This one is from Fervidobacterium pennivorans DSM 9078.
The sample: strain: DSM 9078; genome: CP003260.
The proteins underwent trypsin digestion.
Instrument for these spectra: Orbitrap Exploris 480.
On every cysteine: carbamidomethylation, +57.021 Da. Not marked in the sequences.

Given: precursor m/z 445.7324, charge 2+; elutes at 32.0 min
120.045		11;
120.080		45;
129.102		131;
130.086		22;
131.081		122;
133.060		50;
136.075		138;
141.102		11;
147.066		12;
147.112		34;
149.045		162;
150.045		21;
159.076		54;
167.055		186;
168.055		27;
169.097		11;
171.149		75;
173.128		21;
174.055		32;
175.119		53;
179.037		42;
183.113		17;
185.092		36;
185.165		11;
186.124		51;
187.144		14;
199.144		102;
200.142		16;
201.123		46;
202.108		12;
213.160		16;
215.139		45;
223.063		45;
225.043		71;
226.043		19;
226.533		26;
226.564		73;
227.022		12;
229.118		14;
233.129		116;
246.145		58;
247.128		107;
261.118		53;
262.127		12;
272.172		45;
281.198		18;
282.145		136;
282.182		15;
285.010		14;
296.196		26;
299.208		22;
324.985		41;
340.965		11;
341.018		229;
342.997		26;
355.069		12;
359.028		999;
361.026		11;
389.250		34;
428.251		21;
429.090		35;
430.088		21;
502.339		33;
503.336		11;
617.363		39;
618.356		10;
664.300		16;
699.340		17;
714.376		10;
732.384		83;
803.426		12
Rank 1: SADDITLR (90%)
Mods: none; Chemical formula: C36H63N11O15; Precursor mass error: -0.3 ppm; Intensity explained: 11%; Bond coverage: 6 of 7; Protein: Reverse gyrase (rgy, H9UDK4); Protein's organism: Fervidobacterium pennivorans; Measured neutral mass: 889.450 Da
Fragment ions:
175.119: y1
389.250: y3
502.339: y4
617.363: y5
732.384: y6
803.426: y7
159.076: b2
714.376: y6-H2O
131.081: a2